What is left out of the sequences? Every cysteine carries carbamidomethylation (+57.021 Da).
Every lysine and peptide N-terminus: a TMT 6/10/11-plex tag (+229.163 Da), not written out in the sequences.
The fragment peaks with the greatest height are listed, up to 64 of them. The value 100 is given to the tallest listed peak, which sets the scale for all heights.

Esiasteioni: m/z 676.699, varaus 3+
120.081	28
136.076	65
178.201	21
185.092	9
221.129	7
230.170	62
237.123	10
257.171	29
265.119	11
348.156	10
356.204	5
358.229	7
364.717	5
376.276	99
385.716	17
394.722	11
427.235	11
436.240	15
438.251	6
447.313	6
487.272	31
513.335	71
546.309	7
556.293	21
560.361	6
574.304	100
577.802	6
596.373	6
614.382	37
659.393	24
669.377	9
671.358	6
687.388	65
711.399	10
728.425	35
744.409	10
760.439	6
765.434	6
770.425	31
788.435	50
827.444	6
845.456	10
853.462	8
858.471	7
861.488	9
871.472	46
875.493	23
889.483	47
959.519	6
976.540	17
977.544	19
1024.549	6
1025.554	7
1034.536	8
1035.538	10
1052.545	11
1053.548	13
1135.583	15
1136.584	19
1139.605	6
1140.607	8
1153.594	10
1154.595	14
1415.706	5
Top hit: GAESITTYTFNTHK
Confidence in the match: 0.99
Mods: only the fixed ones
Chemical formula: C85[13C]8H144N20[15N]2O28
Theoretical neutral mass: 2027.0730 Da
Explained intensity: 87%
Backbone bonds with an ion: 12 of 13
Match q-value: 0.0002
Protein match: Centromere protein V (Cenpv, Q9CXS4)
Position in protein: 174-187
Neutral mass: 2027.075 Da
Interpreted peaks: 574.304: b4, 376.276: y1, 513.335: y2, 687.388: b5, 136.076: Y immonium, 230.170: intact tag, 788.435: b6, 889.483: b7, 871.472: b7-H2O, 614.382: y3, 728.425: y4, 770.425: b6-H2O, 487.272: b3, 257.171: y2(2+), 120.081: F immonium, 659.393: a5, 875.493: y5, 556.293: b4-H2O, 1136.584: b9-H2O+i, 977.544: y6+i, 976.540: y6, 1135.583: b9-H2O, 1154.595: b9+i, 1053.548: b8+i, 265.119: internal-TY, 1052.545: b8, 1153.594: b9, 237.123: internal-TY-CO, 711.399: y4-NH3, 1035.538: b8-H2O+i, 861.488: a7, 669.377: b5-H2O, 1034.536: b8-H2O, 1140.607: y7+i, 546.309: a4, 1025.554: a8+i, 358.229: b2, 858.471: y5-NH3, 671.358: y9(2+), 760.439: a6, 1024.549: a8, 1139.605: y7, 959.519: y6-NH3, 596.373: y3-H2O, 438.251: y5(2+), 364.717: y4(2+), 356.204: y4-NH3(2+)

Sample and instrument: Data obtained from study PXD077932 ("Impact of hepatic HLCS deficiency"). The material is from Mus musculus. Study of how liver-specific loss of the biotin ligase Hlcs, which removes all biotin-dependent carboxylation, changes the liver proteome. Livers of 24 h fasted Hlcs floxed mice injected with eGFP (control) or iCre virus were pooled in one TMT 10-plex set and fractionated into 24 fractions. Sample conditions: run type: fraction series; material: liver; genotype: Hlcs floxed; time: 24 h fasted; tmt mix: eGFP-injected control and iCre-injected Hlcs liver knockout; fraction: 6. Proteins were proteolysed with trypsin. Run on Orbitrap Fusion Lumos, fragmented with HCD.